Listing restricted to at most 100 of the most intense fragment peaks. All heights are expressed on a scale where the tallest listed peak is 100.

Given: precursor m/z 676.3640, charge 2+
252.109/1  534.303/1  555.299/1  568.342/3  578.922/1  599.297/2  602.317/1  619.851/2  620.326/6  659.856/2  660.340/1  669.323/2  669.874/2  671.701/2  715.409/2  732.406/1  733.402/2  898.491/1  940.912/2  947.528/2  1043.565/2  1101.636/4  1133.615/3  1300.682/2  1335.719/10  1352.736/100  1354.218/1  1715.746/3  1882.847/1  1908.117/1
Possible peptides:
1) AFWK[hydroxyisobutyryl]LSGISEK 40%
Annotation:
602.32  y6-18
620.33  y6
715.41  y7-18
732.41  b5
733.40  y7
947.53  y8
1133.62  y9

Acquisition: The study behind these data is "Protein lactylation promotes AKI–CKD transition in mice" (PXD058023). The sample was obtained from Mus musculus. Sample details: material: kidney. The digest was prepared with trypsin. Spectrometer: timsTOF Pro. The peak lists were processed by MaxQuant, which moves fragments of known charge to their 1+ m/z.